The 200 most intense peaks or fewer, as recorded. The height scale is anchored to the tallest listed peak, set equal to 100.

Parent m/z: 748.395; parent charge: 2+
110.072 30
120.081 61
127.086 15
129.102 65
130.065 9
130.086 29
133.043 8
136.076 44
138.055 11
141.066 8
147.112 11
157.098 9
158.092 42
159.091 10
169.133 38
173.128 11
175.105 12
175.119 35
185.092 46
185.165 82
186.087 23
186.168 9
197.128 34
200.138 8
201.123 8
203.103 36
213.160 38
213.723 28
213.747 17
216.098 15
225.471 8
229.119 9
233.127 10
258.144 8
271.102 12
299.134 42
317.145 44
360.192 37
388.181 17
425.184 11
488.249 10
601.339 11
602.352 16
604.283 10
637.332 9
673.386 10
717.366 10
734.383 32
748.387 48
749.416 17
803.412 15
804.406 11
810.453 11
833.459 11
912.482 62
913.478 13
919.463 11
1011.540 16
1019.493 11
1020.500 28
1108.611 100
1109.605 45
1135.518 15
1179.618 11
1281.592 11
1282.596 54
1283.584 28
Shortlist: {"TTNAPVYFNLVEK": "very strong, 99%"}
Chemical formula: C69H106N16O21
Theoretical neutral mass: 1494.7718 Da
Explained intensity: 49%
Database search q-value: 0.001
Protein: Glutathione S-transferase (DPMN_004069, A0A9D4RVK1)
Location: 124-136
Peak annotations:
| m/z | ion |
|---|---|
| 1108.611 | y(9) |
| 129.102 | y(1)-18 |
| 912.482 | y(7) |
| 120.081 | immonium F |
| 748.387 | p(2+) |
| 185.092 | b(2)-18 |
| 1109.605 | y(9) iso1 |
| 136.076 | immonium Y |
| 317.145 | b(3) |
| 299.134 | b(3)-18 |
| 360.192 | int. PVY |
| 203.103 | b(2) |
| 734.383 | int. PVYFNL |
| 130.086 | y(1)-17 |
| 388.181 | b(4) |
| 1011.540 | y(8) |
| 602.352 | y(5) |
| 913.478 | y(7) iso1 |
| 175.105 | a(2) |
| 147.112 | y(1) |
| 425.184 | int. YFN |
| 258.144 | y(2)-18 |
Probably co-isolated: VIFDTDMALQANR (2+), giving y(1) 175.119, b(2) 213.160, y(5) 601.339, y(7) 803.412, y(9) 1019.493, y(11) 1281.592

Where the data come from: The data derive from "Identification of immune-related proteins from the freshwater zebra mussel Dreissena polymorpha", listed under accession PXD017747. The biological material was derived from Dreissena polymorpha. Proteolysis was carried out with trypsin. Instrument | Q Exactive HF.